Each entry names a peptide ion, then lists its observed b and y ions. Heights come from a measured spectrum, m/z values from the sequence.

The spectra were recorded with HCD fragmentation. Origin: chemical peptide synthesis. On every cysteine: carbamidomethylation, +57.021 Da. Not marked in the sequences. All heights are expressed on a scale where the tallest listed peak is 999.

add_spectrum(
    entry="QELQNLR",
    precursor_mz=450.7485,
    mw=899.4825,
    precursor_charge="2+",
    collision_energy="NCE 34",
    MZ=[175.119, 258.108, 288.203, 371.193, 402.246, 530.305, 613.294, 643.389, 726.378, 772.431],
    intensity=[606, 94, 345, 42, 632, 787, 11, 999, 15, 195],
    ion=["y_1", "b_2", "y_2", "b_3", "y_3", "y_4", "b_5", "y_5", "b_6", "y_6"]
)

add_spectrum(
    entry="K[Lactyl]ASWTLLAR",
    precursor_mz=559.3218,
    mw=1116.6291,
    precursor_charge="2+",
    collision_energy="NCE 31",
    MZ=[175.119, 246.156, 272.160, 359.193, 359.240, 380.205, 459.264, 472.324, 545.272, 573.372, 759.451, 846.483, 917.520],
    intensity=[356, 150, 511, 327, 186, 11, 8, 132, 21, 478, 239, 999, 321],
    ion=["y_1", "y_2", "b_2", "b_3", "y_3", "b_6 2+", "y_8 2+", "y_4", "b_4", "y_5", "y_6", "y_7", "y_8"]
)

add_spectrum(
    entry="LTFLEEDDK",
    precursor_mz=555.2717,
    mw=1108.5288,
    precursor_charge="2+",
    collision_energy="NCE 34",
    MZ=[147.113, 215.139, 262.140, 362.207, 377.167, 506.209, 635.252, 748.336, 895.404, 996.452],
    intensity=[267, 454, 411, 73, 277, 345, 659, 748, 999, 382],
    ion=["y_1", "b_2", "y_2", "b_3", "y_3", "y_4", "y_5", "y_6", "y_7", "y_8"]
)

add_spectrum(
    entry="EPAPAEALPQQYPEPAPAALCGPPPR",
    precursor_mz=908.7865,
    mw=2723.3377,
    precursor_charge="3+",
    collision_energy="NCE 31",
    MZ=[175.119, 227.103, 298.140, 369.224, 395.193, 469.747, 518.274, 523.299, 553.792, 595.272, 602.319, 666.309, 683.329, 715.366, 779.393, 796.413, 796.898, 867.451, 938.488, 973.483, 1035.540, 1106.578, 1132.563, 1203.630, 1249.628, 1295.627, 1332.673, 1429.726, 1521.722, 1592.789, 1689.812],
    intensity=[683, 656, 370, 114, 219, 102, 491, 188, 136, 47, 468, 135, 218, 118, 720, 176, 112, 308, 81, 240, 999, 89, 167, 619, 62, 318, 85, 588, 20, 57, 12],
    ion=["y_1", "b_2", "b_3", "y_3", "b_4", "y_9 2+", "y_10 2+", "y_5", "y_11 2+", "b_6", "y_12 2+", "b_7", "y_6", "y_14 2+", "b_8", "y_7", "y_15 2+", "y_8", "y_9", "y_18 2+", "y_10", "y_11", "b_11", "y_12", "y_24 2+", "b_12", "y_13", "y_14", "b_14", "y_15", "b_16"]
)

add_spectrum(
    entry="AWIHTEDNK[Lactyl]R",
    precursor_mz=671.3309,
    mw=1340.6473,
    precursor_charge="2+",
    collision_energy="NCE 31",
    MZ=[175.119, 258.124, 367.177, 371.208, 375.235, 486.231, 489.278, 508.267, 542.773, 609.314, 635.812, 733.348, 738.357, 834.395, 853.384, 967.427, 971.454, 1084.538],
    intensity=[385, 999, 22, 68, 49, 525, 163, 215, 321, 17, 8, 316, 9, 615, 24, 4, 690, 177],
    ion=["y_1", "b_2", "y_5 2+", "b_3", "y_2", "y_7 2+", "y_3", "b_4", "y_8 2+", "b_5", "y_9 2+", "y_5", "b_6", "y_6", "b_7", "b_8", "y_7", "y_8"]
)

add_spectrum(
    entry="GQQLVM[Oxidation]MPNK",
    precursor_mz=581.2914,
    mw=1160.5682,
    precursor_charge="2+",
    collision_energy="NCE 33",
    MZ=[147.113, 186.087, 261.156, 314.146, 358.208, 368.180, 424.722, 427.230, 489.249, 526.298, 636.284, 735.353, 848.437, 976.495],
    intensity=[154, 563, 103, 313, 999, 31, 20, 76, 339, 25, 502, 641, 450, 265],
    ion=["y_1", "b_2", "y_2", "b_3", "y_3", "y_6 2+", "y_7 2+", "b_4", "y_4", "b_5", "y_5", "y_6", "y_7", "y_8"]
)

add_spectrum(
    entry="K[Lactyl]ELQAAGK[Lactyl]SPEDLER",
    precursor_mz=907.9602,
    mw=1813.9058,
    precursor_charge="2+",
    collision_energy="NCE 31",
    MZ=[175.119, 304.162, 330.166, 417.246, 443.250, 523.262, 532.273, 551.772, 571.309, 587.291, 622.810, 642.346, 661.315, 686.839, 713.383, 743.381, 756.383, 758.368, 770.404, 845.400, 970.520, 1045.516, 1057.552, 1102.537, 1173.575, 1244.612, 1372.670, 1398.675, 1485.754, 1614.797],
    intensity=[274, 95, 987, 275, 673, 5, 145, 5, 200, 24, 14, 245, 34, 7, 89, 50, 6, 607, 56, 722, 56, 214, 27, 999, 871, 823, 246, 1, 201, 27],
    ion=["y_1", "y_2", "b_2", "y_3", "b_3", "y_8 2+", "y_4", "y_9 2+", "b_4", "y_10 2+", "y_11 2+", "b_5", "y_5", "y_12 2+", "b_6", "y_13 2+", "b_13 2+", "y_6", "b_7", "y_7", "b_8", "y_8", "b_9", "y_9", "y_10", "y_11", "y_12", "b_12", "y_13", "y_14"]
)

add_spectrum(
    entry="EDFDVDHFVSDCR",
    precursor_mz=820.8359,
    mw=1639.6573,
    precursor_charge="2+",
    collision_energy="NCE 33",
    MZ=[175.119, 245.077, 335.150, 392.145, 450.177, 460.706, 507.172, 518.219, 537.209, 567.753, 606.241, 625.267, 636.277, 698.801, 721.268, 756.315, 783.345, 858.326, 920.404, 1005.395, 1035.431, 1104.463, 1134.500, 1249.527, 1306.522, 1396.595],
    intensity=[166, 170, 999, 20, 35, 88, 73, 41, 199, 57, 16, 41, 227, 75, 15, 18, 388, 82, 298, 78, 281, 29, 83, 59, 46, 19],
    ion=["y_1", "b_2", "y_2", "b_3", "y_3", "y_7 2+", "b_4", "y_8 2+", "y_4", "y_9 2+", "b_5", "y_10 2+", "y_5", "y_11 2+", "b_6", "y_12 2+", "y_6", "b_7", "y_7", "b_8", "y_8", "b_9", "y_9", "y_10", "b_11", "y_11"]
)

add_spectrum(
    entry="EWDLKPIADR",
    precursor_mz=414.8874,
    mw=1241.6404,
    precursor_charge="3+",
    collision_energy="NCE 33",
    MZ=[175.119, 181.095, 286.164, 290.146, 316.129, 350.211, 361.183, 464.267, 474.267, 571.320, 699.415, 927.526],
    intensity=[330, 22, 129, 42, 10, 79, 242, 17, 154, 999, 50, 13],
    ion=["y_1", "y_3 2+", "y_5 2+", "y_2", "b_2", "y_6 2+", "y_3", "y_8 2+", "y_4", "y_5", "y_6", "y_8"]
)

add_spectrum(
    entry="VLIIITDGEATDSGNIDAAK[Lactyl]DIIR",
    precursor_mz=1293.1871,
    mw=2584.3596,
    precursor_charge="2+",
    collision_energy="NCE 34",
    MZ=[175.119, 213.160, 326.244, 401.287, 439.328, 516.314, 858.504, 973.531, 1344.712, 1560.786],
    intensity=[383, 996, 999, 294, 381, 342, 764, 393, 475, 220],
    ion=["y_1", "b_2", "b_3", "y_3", "b_4", "y_4", "y_7", "y_8", "y_12", "y_14"]
)

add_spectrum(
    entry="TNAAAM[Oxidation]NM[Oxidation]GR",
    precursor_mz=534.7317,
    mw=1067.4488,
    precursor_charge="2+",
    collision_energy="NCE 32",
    MZ=[175.119, 216.098, 232.140, 287.135, 320.631, 356.149, 358.172, 379.176, 391.668, 493.219, 576.245, 640.254, 711.291, 782.328, 853.365],
    intensity=[60, 999, 127, 798, 12, 96, 94, 78, 52, 429, 207, 137, 513, 402, 197],
    ion=["y_1", "b_2", "y_2", "b_3", "y_5 2+", "y_6 2+", "b_4", "y_3", "y_7 2+", "y_4", "b_6", "y_5", "y_6", "y_7", "y_8"]
)

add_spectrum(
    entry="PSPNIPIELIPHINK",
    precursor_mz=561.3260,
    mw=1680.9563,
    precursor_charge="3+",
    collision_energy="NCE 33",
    MZ=[147.113, 185.092, 261.156, 304.679, 361.221, 374.240, 396.188, 482.285, 509.272, 511.299, 587.353, 606.325, 608.352, 719.409, 721.436, 834.520, 848.451, 961.535, 963.562, 1076.646, 1173.699],
    intensity=[81, 145, 85, 155, 22, 133, 143, 37, 574, 119, 64, 73, 999, 65, 105, 111, 163, 67, 166, 61, 188],
    ion=["y_1", "b_2", "y_2", "y_5 2+", "y_6 2+", "y_3", "b_4", "y_8 2+", "b_5", "y_4", "y_10 2+", "b_6", "y_5", "b_7", "y_6", "y_7", "b_8", "b_9", "y_8", "y_9", "y_10"]
)

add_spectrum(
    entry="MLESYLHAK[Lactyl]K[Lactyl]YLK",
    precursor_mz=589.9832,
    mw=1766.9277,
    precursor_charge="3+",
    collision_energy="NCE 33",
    MZ=[147.113, 245.132, 260.197, 423.260, 516.298, 572.840, 623.376, 697.888, 762.409, 818.951, 823.492, 894.529, 1031.588, 1144.672],
    intensity=[999, 506, 346, 249, 779, 245, 201, 294, 766, 526, 326, 996, 925, 139],
    ion=["y_1", "b_2", "y_2", "y_3", "y_7 2+", "y_8 2+", "y_4", "y_10 2+", "y_11 2+", "y_12 2+", "y_5", "y_6", "y_7", "y_8"]
)

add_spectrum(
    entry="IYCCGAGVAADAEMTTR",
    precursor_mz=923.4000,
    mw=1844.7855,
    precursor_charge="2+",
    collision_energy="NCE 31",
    MZ=[175.119, 276.167, 277.155, 377.214, 437.185, 508.255, 532.756, 637.297, 654.237, 708.334, 725.275, 782.296, 785.326, 823.361, 881.364, 894.399, 952.402, 965.436, 1023.439, 1064.504, 1121.526, 1192.563, 1209.503, 1249.584, 1409.615, 1569.645, 1570.633],
    intensity=[189, 77, 279, 79, 231, 173, 3, 98, 19, 339, 49, 46, 88, 195, 23, 389, 24, 999, 9, 220, 712, 179, 7, 465, 287, 125, 92],
    ion=["y_1", "y_2", "b_2", "y_3", "b_3", "y_4", "y_10 2+", "y_5", "b_5", "y_6", "b_6", "b_7", "y_15 2+", "y_7", "b_8", "y_8", "b_9", "y_9", "b_10", "y_10", "y_11", "y_12", "b_12", "y_13", "y_14", "y_15", "b_15"]
)